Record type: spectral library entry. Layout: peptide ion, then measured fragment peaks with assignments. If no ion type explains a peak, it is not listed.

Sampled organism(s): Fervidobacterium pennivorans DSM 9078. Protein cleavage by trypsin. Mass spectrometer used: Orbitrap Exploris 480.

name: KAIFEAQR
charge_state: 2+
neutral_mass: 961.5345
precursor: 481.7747
MZ: [129.113, 175.119, 182.129, 183.113, 200.140, 295.213, 313.227, 374.213, 503.255, 650.324, 763.408, 834.445]
rel: [9, 20, 6, 18, 16, 9, 8, 21, 20, 76, 91, 100]
annotation: ["immonium R", "y1+", "b2-H2O+", "b2-NH3+", "b2+", "b3-H2O+", "b3+", "y3+", "y4+", "y5+", "y6+", "y7+"]
Reliability: 0.99

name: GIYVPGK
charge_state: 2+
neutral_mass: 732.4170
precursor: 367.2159
MZ: [136.076, 143.118, 147.113, 171.114, 204.134, 301.187, 400.254, 563.314]
rel: [29, 100, 11, 12, 19, 90, 10, 9]
annotation: ["immonium Y", "a2+", "y1+", "b2+", "y2+", "y3+", "y4+", "y5+"]
Reliability: 0.99

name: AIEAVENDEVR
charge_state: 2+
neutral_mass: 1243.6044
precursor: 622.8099
MZ: [157.133, 175.119, 185.128, 201.087, 274.187, 314.172, 403.228, 518.261, 632.299, 743.333, 761.348, 860.417, 931.449, 1060.494]
rel: [100, 12, 48, 14, 20, 22, 14, 8, 32, 10, 60, 34, 56, 57]
annotation: ["a2+", "y1+", "b2+", "EA internal", "y2+", "b3+", "y3+", "y4+", "y5+", "y6-H2O+", "y6+", "y7+", "y8+", "y9+"]
Reliability: 0.99